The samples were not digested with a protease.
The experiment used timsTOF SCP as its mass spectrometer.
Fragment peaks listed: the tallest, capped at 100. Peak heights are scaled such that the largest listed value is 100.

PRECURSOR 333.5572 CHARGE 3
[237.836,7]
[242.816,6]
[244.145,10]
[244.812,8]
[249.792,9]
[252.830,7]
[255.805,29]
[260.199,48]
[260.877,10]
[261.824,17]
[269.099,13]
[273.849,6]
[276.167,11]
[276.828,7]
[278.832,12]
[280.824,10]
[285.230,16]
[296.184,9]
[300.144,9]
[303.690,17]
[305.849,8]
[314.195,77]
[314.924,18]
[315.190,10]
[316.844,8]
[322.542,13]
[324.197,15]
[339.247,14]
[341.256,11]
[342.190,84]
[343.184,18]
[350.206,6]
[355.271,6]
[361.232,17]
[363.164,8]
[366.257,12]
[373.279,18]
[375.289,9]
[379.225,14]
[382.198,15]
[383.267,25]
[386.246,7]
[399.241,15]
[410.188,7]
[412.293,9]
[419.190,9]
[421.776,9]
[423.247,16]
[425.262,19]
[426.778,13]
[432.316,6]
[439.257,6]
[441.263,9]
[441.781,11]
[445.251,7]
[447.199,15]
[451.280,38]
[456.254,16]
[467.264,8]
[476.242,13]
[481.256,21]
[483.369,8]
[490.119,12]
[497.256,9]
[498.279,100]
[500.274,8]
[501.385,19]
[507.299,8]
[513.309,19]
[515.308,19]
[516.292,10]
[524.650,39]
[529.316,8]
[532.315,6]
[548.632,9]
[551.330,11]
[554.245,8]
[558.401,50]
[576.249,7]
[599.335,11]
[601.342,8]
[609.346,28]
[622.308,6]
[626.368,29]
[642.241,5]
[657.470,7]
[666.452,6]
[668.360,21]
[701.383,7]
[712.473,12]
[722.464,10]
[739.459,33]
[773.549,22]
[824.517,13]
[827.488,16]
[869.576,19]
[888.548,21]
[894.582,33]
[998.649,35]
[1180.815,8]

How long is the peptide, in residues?
9 residues long.

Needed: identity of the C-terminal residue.
That is lysine (K).

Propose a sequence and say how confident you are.
RANVGKLLK, 99%

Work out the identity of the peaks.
{"260.199": "y2+", "373.279": "y3+", "501.385": "y4+", "558.401": "y5+", "657.470": "y6+", "421.776": "y8++", "342.190": "b3+", "441.263": "b4+", "498.279": "b5+", "626.368": "b6+", "739.459": "b7+", "426.778": "b8++", "355.271": "y3-H2O+", "483.369": "y4-H2O+", "423.247": "b4-H2O+", "481.256": "b5-NH3+", "609.346": "b6-NH3+", "361.232": "b7-H2O++", "314.195": "a3+", "998.649": "prec+", "399.241": "NVGK internal", "412.293": "GKLL internal"}

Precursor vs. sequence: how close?
The theoretical value, m/z 333.5538, yields a relative error of +10.1 ppm.

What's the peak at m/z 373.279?
The ion observed at m/z 373.279 is y3+. It represents the last 3 residues (LLK), charge 1+.